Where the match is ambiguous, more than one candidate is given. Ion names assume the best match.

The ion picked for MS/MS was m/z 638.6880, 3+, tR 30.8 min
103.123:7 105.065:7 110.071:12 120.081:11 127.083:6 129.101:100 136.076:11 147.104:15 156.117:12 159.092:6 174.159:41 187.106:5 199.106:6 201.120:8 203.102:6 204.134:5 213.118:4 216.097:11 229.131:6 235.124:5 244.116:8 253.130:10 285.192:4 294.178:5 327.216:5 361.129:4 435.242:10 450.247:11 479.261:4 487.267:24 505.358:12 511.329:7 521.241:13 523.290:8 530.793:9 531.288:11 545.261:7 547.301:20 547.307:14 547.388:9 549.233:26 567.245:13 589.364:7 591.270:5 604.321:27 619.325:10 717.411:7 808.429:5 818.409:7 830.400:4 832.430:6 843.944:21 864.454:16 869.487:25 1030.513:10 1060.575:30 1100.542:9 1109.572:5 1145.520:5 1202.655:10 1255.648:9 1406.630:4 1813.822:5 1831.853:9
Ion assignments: 120.081 [imm. F], 129.101 [y_1-H2O], 159.092 [imm. W], 187.106 [y_2-NH3], 204.134 [y_2], 435.242 [y_8++], 487.267 [y_4], 523.290 [b_9++], 808.429 [y_14++], 843.944 [y_15++], 869.487 [y_8]
Peptide call: KVAVFQEKDPATLPWGK
Match confidence: 90%
Chemical formula: C90H140N22O24 | Calculated monoisotopic mass: 1913.0411 Da | Explained intensity: 29% | Bonds covered: 5 of 16 | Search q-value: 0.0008 | Measured neutral mass: 1913.042 Da

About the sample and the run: Protease used: trypsin.